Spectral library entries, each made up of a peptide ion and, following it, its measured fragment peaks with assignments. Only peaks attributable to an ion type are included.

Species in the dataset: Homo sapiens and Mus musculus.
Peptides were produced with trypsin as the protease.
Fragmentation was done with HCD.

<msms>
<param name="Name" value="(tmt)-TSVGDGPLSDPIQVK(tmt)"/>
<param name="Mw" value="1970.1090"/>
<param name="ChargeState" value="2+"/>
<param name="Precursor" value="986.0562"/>
<mzs>230.170 331.217 339.202 376.275 418.249 475.344 517.319 586.378 603.402 689.366 746.388 813.538 977.539 1158.578 1159.583</mzs>
<intensities>100 14 8 56 21 17 12 6 17 45 9 37 6 24 24</intensities>
<ion>"cleaved tag" "b1" "int(PIQ)" "y1" "b2" "y2" "b3" "y3-NH3" "y3" "b5" "b6" "y5" "p-NH3++" "b10" "b10 isotope"</ion>
</msms>
Estimated probability: 0.90